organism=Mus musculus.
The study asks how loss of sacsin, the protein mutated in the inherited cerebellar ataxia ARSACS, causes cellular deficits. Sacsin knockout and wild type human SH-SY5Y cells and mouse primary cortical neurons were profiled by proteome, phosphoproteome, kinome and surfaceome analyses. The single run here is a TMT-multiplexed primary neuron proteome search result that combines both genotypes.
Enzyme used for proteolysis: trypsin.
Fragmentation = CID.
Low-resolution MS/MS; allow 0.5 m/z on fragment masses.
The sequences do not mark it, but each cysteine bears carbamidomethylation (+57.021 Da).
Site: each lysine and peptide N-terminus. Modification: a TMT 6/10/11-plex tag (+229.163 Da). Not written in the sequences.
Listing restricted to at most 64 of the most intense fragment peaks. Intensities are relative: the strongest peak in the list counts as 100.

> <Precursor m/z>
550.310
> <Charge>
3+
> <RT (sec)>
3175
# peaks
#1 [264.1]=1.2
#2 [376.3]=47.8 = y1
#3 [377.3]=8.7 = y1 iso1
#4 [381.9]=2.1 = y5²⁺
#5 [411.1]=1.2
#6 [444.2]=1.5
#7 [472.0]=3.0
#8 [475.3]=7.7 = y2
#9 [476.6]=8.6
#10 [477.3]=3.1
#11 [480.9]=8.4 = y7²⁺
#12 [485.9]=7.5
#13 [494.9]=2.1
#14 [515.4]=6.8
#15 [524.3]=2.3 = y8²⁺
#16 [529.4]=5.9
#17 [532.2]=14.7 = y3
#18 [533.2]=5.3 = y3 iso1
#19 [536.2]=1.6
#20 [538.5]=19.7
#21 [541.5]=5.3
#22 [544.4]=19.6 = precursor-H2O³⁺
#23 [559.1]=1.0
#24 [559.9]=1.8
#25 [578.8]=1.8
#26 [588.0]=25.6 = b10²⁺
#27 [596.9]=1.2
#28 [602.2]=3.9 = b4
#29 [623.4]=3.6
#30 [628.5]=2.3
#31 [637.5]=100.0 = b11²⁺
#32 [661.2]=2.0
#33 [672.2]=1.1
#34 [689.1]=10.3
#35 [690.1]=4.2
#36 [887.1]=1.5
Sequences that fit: {"SADVSPTTEGVK": "99%"}
Monoisotopic mass: 1647.9085 Da
Intensity explained: 71%
Backbone bonds with an ion: 6 of 11
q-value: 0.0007
Order not fixed by the main ion series: S1-V4, P6-T7, T8-E9